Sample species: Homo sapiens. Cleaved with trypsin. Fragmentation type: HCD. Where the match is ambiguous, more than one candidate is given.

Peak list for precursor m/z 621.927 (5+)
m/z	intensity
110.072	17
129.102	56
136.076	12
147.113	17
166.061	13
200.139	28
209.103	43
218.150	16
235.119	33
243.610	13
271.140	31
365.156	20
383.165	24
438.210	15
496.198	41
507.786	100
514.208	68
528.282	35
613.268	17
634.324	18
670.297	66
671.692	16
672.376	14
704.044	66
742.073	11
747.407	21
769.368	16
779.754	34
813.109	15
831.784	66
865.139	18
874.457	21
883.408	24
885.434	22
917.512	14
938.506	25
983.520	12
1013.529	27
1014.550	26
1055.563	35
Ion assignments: 147.113 -> y1 +K, 218.150 -> y2 +A, 528.282 -> y4 +YF, 885.434 -> y7 +ELD, 1013.529 -> y8 +K, 874.457 -> y15(2+), 938.506 -> y16(2+) +K, 671.692 -> y17(3+) +H, 1055.563 -> y18(2+) +P, 704.044 -> y18(3+), 779.754 -> y20(3+) +NL, 831.784 -> y22(3+) +GV, 209.103 -> b2 +AH, 383.165 -> b4 +SS, 514.208 -> b5 +M, 670.297 -> b7 +VG, 769.368 -> b8 +V, 883.408 -> b9 +N, 129.102 -> y1-H2O, 200.139 -> y2-H2O, 365.156 -> b4-H2O, 496.198 -> b5-H2O, 235.119 -> int. PH, 271.140 -> int. GVN, 110.072 -> imm(H), 136.076 -> imm(Y)
Leading candidate: AHSSMVGVNLPHKASGFLMKKELDYFAK (0.99)
Calculated mass: 3104.5940 Da
Cleavages seen: 16 of 27
Protein match: Phosphoglycerate kinase 2 (PGK2, P07205)
Location: 172-199
Measured neutral mass: 3104.599 Da
Order not shown by the fragments: A1-H2, A14-K20, E22-D24, Y25-F26